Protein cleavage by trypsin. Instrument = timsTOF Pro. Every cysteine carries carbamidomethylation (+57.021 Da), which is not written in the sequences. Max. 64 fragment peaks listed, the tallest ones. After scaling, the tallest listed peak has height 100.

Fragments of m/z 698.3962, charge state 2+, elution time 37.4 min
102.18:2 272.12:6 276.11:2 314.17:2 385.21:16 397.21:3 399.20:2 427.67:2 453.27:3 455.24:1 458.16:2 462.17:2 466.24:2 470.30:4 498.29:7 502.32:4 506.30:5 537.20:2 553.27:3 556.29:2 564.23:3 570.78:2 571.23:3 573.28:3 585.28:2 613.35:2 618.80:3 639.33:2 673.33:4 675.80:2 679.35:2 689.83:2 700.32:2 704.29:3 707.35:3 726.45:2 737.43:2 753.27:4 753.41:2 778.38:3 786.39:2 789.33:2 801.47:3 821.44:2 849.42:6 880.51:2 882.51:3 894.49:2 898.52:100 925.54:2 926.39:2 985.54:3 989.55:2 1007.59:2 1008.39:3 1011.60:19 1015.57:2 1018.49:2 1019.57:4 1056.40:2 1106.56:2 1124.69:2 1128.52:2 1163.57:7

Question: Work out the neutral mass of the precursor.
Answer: It comes to 1394.778 Da, via (m/z − 1.00728) × 2.

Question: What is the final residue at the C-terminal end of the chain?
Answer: Lysine, written K.

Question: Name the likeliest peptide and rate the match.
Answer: AAEILPGIELIEK - 99%

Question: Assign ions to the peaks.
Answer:
272.12	b3
385.21	b4
397.21	PGIE internal
453.27	EILP internal
470.30	a5
498.29	b5
502.32	y4
506.30	y9++
613.35	y5-H2O
726.45	y6-H2O
801.47	y7
880.51	y8-H2O
894.49	b9
898.52	y8
989.55	b10-H2O
1007.59	b10
1011.60	y9
1124.69	y10

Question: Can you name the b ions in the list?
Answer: b3, b4, b5, b9 and b10.

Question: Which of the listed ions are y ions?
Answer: y4, y7, y8, y9 and y10.

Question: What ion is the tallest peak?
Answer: The peak at m/z 898.52 comes from y8, that is, the last 8 residues (PGIELIEK), charge 1+.

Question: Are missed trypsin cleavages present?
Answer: Zero missed sites.